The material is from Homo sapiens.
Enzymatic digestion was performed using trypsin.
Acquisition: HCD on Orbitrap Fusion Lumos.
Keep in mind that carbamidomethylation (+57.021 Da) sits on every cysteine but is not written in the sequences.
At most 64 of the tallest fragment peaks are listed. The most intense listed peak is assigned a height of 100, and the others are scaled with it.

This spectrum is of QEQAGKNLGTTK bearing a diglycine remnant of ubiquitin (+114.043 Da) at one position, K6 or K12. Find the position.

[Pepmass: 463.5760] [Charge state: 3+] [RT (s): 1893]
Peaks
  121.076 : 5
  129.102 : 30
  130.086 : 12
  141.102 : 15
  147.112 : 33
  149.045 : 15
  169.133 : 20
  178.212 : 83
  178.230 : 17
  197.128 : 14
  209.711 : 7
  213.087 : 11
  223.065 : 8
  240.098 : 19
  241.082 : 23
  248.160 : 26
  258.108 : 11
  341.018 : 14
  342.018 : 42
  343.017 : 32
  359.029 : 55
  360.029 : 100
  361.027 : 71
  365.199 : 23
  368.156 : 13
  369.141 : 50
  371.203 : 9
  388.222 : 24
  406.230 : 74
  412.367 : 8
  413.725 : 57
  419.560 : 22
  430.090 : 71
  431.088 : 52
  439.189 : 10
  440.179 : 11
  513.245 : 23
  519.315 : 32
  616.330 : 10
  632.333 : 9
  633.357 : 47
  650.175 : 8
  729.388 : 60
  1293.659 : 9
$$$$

So it is K6: QEQAGK[GG]NLGTTK. y1 at 147.112, y4 at 406.230 and y5 at 519.315 can be explained by K6 but not by K12.

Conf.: 0.99
Interpreted peaks: {"y4": 406.230, "b3-NH3": 369.141, "y6": 633.357, "y1": 147.112, "y5": 519.315, "y1-H2O": 129.102, "y2": 248.160, "y4-H2O": 388.222, "b2-NH3": 241.082, "b2-H2O": 240.098, "b3-H2O": 368.156, "y1-NH3": 130.086, "b4-NH3": 440.179, "b2": 258.108, "b4-H2O": 439.189, "y6-NH3": 616.330, "int(AGK[GG])": 371.203}